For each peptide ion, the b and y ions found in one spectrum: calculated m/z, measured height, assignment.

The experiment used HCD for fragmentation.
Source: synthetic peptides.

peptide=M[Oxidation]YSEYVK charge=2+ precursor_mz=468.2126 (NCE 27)
147.113 / 62% <y1>
246.181 / 24% <y2>
311.106 / 17% <b2>
398.138 / 3% <b3>
409.245 / 21% <y3>
527.181 / 7% <b4>
538.287 / 21% <y4>
625.319 / 100% <y5>
690.244 / 3% <b5>
788.383 / 31% <y6>

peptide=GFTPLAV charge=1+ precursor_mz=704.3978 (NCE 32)
189.123 / 7% <y2>
205.097 / 13% <b2>
302.207 / 7% <y3>
306.145 / 13% <b3>
399.260 / 100% <y4>
403.198 / 3% <b4>
500.308 / 10% <y5>
516.282 / 5% <b5>
587.319 / 7% <b6>

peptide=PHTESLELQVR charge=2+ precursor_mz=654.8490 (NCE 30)
175.119 / 6% <y1>
235.119 / 100% <b2>
274.187 / 2% <y2>
336.167 / 4% <b3>
402.246 / 2% <y3>
465.209 / 4% <b4>
515.330 / 9% <y4>
606.323 / 54% <y10 2+>
644.373 / 8% <y5>
665.325 / 1% <b6>
757.457 / 7% <y6>
794.368 / 2% <b7>
844.489 / 21% <y7>
907.452 / 1% <b8>
973.531 / 27% <y8>
1035.510 / 1% <b9>
1074.579 / 99% <y9>
1134.579 / 1% <b10>
1211.638 / 4% <y10>